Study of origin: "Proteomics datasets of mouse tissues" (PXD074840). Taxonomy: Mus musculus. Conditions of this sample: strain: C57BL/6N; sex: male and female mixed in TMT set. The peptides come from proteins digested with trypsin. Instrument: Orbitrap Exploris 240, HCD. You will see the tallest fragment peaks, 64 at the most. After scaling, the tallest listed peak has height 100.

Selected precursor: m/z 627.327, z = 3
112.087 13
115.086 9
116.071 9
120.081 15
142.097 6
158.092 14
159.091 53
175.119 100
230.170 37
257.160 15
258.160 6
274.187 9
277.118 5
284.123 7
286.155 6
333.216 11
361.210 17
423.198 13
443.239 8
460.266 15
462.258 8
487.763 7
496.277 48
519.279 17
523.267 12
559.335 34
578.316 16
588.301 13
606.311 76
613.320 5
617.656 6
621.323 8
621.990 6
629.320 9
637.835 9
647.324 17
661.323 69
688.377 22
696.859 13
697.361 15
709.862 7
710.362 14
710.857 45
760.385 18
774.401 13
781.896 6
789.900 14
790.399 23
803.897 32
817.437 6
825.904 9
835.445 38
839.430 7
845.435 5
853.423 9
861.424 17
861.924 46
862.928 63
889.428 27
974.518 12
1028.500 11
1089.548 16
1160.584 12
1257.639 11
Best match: [TMT6plex]-MTGSPADRFEVWVR
Conf.: 99%
Molecular formula: C81[13C]4H131N22[15N]O23S; Monoisotopic mass: 1878.9613 Da; Intensity explained: 75%; Backbone bonds with an ion: 12 of 13; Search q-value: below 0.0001; Source protein: Meprin A subunit alpha (Mep1a, P28825); Species: Mus musculus; Precursor neutral mass: 1878.959 Da; Stretches of unproven order: P5-A6
Explained peaks:
112.09	R-NH3 immonium
120.08	F immonium
158.09	y1-NH3
159.09	W immonium
175.12	y1
230.17	whole tag
257.16	y2-NH3
258.16	internal VW-CO
274.19	y2
277.12	internal FE
284.12	internal PAD
286.16	internal VW
333.22	a1
361.21	b1
443.24	y3-NH3
460.27	y3
462.26	b2
487.76	y7-NH3++
496.28	y7++
519.28	b3
523.27	b8++
559.34	y4
578.32	a4
588.30	b4-H2O
606.31	b4
621.32	precursor-H2O+++
629.32	y10-NH3++
637.84	y10++
661.32	b10++
688.38	y5
709.86	y12++
710.86	b11++
760.39	y13++
774.40	b6
803.90	b12++
817.44	y6-H2O
835.45	y6
853.42	b13++
889.43	b7
974.52	y7-NH3
1028.50	b8-NH3
1089.55	y8-NH3
1160.58	y9-NH3
1257.64	y10-NH3